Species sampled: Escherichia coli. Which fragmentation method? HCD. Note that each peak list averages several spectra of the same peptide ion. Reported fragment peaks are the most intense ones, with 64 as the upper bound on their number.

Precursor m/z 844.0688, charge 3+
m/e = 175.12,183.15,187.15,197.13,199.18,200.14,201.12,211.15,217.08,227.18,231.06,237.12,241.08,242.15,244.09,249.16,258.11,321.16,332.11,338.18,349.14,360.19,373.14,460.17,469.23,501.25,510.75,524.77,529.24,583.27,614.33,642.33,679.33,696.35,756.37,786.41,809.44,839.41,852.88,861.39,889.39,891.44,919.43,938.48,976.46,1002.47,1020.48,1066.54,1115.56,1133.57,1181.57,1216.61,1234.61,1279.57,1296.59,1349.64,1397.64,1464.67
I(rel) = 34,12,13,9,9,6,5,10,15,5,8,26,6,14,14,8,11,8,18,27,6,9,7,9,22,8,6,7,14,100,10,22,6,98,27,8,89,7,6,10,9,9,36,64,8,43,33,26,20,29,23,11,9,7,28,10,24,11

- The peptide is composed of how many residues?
  Residues: 20.

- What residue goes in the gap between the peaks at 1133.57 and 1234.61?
  Here the gap is 101.04, a match for threonine (T) with its residue mass of 101.05.

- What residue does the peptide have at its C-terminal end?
  R (arginine).

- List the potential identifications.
  LYDHLNYTLTDDQELINMYR
How sure: 99%
Next best: nothing close

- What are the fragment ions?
  y1	175.12
int(LI-CO)	199.18
int(TD)	217.08
int(LI)	227.18
int(DD)	231.06
int(DQ)	244.09
a2	249.16
int(QE)	258.11
y2-NH3	321.16
int(TDD)	332.11
y2	338.18
int(DQE)	373.14
int(TDDQ)	460.17
y3	469.23
a4	501.25
b8(2+)	510.75
y8-H2O(2+)	524.77
b4	529.24
y4	583.27
a5	614.33
b5	642.33
y5-NH3	679.33
y5	696.35
b6	756.37
y6	809.44
b14-NH3(2+)	852.88
b14(2+)	861.39
a7	891.44
b7	919.43
y7	938.48
b8-H2O	1002.47
b8	1020.48
y8	1066.54
b9-H2O	1115.56
b9	1133.57
y9	1181.57
b10-H2O	1216.61
b10	1234.61
y10-NH3	1279.57
y10	1296.59
b11	1349.64
y11	1397.64
b12	1464.67

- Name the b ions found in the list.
  b4, b5, b6, b7, b8, b9, b10, b11, b12 and b14.

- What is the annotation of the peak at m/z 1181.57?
  Assignment for m/z 1181.57: y9, i.e. the last 9 residues (DQELINMYR), charge 1+.

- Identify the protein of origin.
  OriC-binding nucleoid-associated protein (cnu, P64467), residues 22 to 41.

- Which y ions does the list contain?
  y1, y2, y3, y4, y5, y6, y7, y8, y9, y10 and y11.